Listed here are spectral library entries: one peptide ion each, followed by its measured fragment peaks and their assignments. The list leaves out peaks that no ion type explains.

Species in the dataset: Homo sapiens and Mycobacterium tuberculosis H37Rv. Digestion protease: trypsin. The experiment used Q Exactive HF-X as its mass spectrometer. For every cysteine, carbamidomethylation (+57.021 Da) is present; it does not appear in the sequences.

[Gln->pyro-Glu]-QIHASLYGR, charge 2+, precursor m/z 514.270
101.07 12 imm(Q)
110.07 87 imm(H)
136.07 37 imm(Y)
158.09 16 y(1)-NH3
175.12 100 y(1)
197.13 29 a(2)
334.19 23 a(3)
362.18 69 b(3)
395.20 14 y(3)
402.21 61 y(7)(2+)
433.22 23 b(4)
502.24 11 b(5)-H2O
508.29 21 y(4)
595.32 77 y(5)
666.36 98 y(6)
Confidence in the match: almost certain

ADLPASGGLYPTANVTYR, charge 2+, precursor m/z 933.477
136.08 5 imm(Y)
141.10 7 internal-PA-CO
169.10 14 internal-PA
175.12 6 y(1)
211.14 6 internal-LP
228.13 4 internal-GGL
238.12 4 internal-PAS-H2O
256.13 14 internal-PAS
315.17 9 internal-NVT
370.17 5 internal-PASGG
397.21 4 b(4)
439.23 4 y(3)
483.26 10 internal-PTANV
782.40 6 b(9)
783.90 11 y(15)(2+)
784.40 13 y(15)(2+) 13C
921.48 100 y(8)
1084.54 40 y(9)
1197.62 7 y(10)
1254.64 12 y(11)
1311.67 24 y(12)
1398.71 17 y(13)
1469.74 10 y(14)
1566.79 7 y(15)
1567.79 9 y(15) 13C
Confidence in the match: almost certain

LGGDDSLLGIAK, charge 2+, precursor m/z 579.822
129.10 26 y(1)-H2O
130.09 18 y(1)-NH3
143.12 28 a(2)
147.11 38 y(1)
171.11 51 b(2)
200.14 8 a(3)
201.12 8 y(2)-NH3
218.15 22 y(2)
228.13 19 b(3)
242.15 16 internal-GIA
331.23 8 y(3)
388.25 41 y(4)
501.34 20 y(5)
614.42 11 y(6)
816.48 20 y(8)
828.40 7 b(9)
988.53 33 y(10)
1045.55 100 y(11)
Confidence in the match: almost certain

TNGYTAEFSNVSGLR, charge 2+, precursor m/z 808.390
120.08 24 imm(F)
136.08 49 imm(Y)
171.11 19 internal-GL
173.09 11 internal-TA
175.12 29 y(1)
199.07 14 b(2)-NH3
216.10 100 b(2)
255.11 12 b(3)-H2O
273.12 47 b(3)
432.26 14 y(4)
645.37 11 y(6)
732.40 38 y(7)
879.47 58 y(8)
1008.51 50 y(9)
1079.55 78 y(10)
1180.59 73 y(11)
1400.68 21 y(13)
1401.67 22 y(13) 13C
Confidence in the match: almost certain

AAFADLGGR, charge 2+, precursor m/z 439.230
115.09 40 a(2)
120.08 100 imm(F)
143.08 21 b(2)
175.12 31 y(1)
289.16 16 y(3)
290.15 8 b(3)
402.24 40 y(4)
517.27 46 y(5)
588.31 48 y(6)
735.38 49 y(7)
Confidence in the match: almost certain